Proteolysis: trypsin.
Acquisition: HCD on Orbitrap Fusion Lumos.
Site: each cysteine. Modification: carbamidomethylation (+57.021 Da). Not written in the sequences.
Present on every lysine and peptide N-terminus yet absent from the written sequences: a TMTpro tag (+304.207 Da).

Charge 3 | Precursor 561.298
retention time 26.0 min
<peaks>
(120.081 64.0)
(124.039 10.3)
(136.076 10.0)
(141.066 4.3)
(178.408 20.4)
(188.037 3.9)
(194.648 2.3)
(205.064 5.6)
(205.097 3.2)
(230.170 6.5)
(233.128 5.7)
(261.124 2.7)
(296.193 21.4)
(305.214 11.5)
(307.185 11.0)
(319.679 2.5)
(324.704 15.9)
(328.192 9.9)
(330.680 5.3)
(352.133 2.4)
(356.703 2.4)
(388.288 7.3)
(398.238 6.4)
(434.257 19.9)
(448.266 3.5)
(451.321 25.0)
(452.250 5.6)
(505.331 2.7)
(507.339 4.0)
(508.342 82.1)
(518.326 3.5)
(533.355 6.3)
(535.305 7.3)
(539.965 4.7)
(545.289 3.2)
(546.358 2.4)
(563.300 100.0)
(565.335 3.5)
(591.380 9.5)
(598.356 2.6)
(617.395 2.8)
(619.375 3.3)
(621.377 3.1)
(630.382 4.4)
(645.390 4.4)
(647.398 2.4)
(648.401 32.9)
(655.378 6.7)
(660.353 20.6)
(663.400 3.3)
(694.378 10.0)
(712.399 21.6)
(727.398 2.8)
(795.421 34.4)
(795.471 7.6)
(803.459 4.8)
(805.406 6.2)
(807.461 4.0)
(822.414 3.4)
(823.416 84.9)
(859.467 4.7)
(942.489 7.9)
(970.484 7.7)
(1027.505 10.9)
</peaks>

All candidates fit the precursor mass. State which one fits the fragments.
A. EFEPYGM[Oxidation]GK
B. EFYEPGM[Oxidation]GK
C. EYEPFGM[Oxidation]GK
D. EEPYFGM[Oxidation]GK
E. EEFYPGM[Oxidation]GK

The answer is D, EEPYFGM[Oxidation]GK. Count of matched b and y ions: 9 for A, 9 for B, 11 for C, 13 for D and 10 for E.

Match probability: 0.99
Peak annotations: b2 at 563.300; b4 at 823.416; y2 at 508.342; F immonium at 120.081; a4 at 795.421; y4-64 at 648.401; y1 at 451.321; y4 at 712.399; y3-64^2 at 296.193; b3 at 660.353; b1 at 434.257; y4-64^2 at 324.704; cleaved tag at 305.214; b6 at 1027.505; Y immonium at 136.076; y3^2 at 328.192; y3-64 at 591.380; a5 at 942.489; b5 at 970.484; y5-64 at 795.471; a2 at 535.305; y3 at 655.378; b4-18 at 805.406; int(PY-28) at 233.128; int(GM[Oxidation]) at 205.064; y5 at 859.467; parent-64^3 at 539.965; int(FG) at 205.097; b2-18 at 545.289; int(PY) at 261.124; y3-17^2 at 319.679; int(FGM[Oxidation]) at 352.133; y4^2 at 356.703